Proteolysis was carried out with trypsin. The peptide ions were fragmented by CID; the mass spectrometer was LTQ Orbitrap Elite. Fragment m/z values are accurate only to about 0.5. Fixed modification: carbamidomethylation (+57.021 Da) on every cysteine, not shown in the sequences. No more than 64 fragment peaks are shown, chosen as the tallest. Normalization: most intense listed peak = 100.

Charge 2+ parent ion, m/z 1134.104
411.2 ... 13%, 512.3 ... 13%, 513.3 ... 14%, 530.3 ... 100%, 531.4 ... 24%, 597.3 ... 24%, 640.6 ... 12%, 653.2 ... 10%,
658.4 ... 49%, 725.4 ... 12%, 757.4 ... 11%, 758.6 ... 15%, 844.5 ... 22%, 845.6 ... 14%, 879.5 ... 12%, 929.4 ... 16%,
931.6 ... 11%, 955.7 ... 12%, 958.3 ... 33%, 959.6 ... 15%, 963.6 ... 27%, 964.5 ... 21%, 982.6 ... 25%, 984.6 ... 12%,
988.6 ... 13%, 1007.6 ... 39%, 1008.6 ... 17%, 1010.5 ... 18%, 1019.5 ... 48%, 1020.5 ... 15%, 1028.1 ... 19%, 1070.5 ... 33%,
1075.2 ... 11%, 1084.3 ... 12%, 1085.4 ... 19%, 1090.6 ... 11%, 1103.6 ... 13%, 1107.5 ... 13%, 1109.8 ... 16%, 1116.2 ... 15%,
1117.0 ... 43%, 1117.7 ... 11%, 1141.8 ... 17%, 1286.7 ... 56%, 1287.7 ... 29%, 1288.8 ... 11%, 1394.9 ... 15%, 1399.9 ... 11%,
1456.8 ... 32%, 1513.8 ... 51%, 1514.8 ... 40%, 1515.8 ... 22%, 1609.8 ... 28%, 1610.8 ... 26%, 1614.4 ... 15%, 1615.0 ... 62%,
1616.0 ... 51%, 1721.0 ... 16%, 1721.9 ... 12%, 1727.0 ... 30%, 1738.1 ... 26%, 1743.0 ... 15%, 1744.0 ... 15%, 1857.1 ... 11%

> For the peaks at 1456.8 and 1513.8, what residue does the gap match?
The observed gap, 57.0, agrees with the residue mass of glycine (G), 57.0.

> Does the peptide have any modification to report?
The answer is no.

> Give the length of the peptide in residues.
The peptide has 21 residues.

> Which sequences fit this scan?
VLQALQTGGLCPANWKPGQKT (confidence 0.99)

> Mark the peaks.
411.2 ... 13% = unknown, 512.3 ... 13% = y5-H2O, 513.3 ... 14% = y5-NH3, 530.3 ... 100% = y5, 531.4 ... 24% = y5 isotope, 597.3 ... 24% = unknown, 640.6 ... 12% = unknown, 653.2 ... 10% = unknown,
658.4 ... 49% = y6, 725.4 ... 12% = unknown, 757.4 ... 11% = y14 2+, 758.6 ... 15% = unknown, 844.5 ... 22% = y7, 845.6 ... 14% = y7 isotope, 879.5 ... 12% = unknown, 929.4 ... 16% = unknown,
931.6 ... 11% = unknown, 955.7 ... 12% = unknown, 958.3 ... 33% = unknown, 959.6 ... 15% = unknown, 963.6 ... 27% = b10-H2O, 964.5 ... 21% = b10-H2O isotope, 982.6 ... 25% = unknown, 984.6 ... 12% = unknown,
988.6 ... 13% = unknown, 1007.6 ... 39% = unknown, 1008.6 ... 17% = unknown, 1010.5 ... 18% = unknown, 1019.5 ... 48% = unknown, 1020.5 ... 15% = unknown, 1028.1 ... 19% = y19 2+, 1070.5 ... 33% = unknown,
1075.2 ... 11% = unknown, 1084.3 ... 12% = unknown, 1085.4 ... 19% = unknown, 1090.6 ... 11% = unknown, 1103.6 ... 13% = unknown, 1107.5 ... 13% = unknown, 1109.8 ... 16% = unknown, 1116.2 ... 15% = unknown,
1117.0 ... 43% = unknown, 1117.7 ... 11% = unknown, 1141.8 ... 17% = unknown, 1286.7 ... 56% = y11, 1287.7 ... 29% = y11 isotope, 1288.8 ... 11% = unknown, 1394.9 ... 15% = unknown, 1399.9 ... 11% = unknown,
1456.8 ... 32% = y13, 1513.8 ... 51% = y14, 1514.8 ... 40% = y14 isotope, 1515.8 ... 22% = unknown, 1609.8 ... 28% = b15, 1610.8 ... 26% = b15 isotope, 1614.4 ... 15% = unknown, 1615.0 ... 62% = y15,
1616.0 ... 51% = y15 isotope, 1721.0 ... 16% = unknown, 1721.9 ... 12% = unknown, 1727.0 ... 30% = unknown, 1738.1 ... 26% = b16, 1743.0 ... 15% = y16, 1744.0 ... 15% = y16 isotope, 1857.1 ... 11% = unknown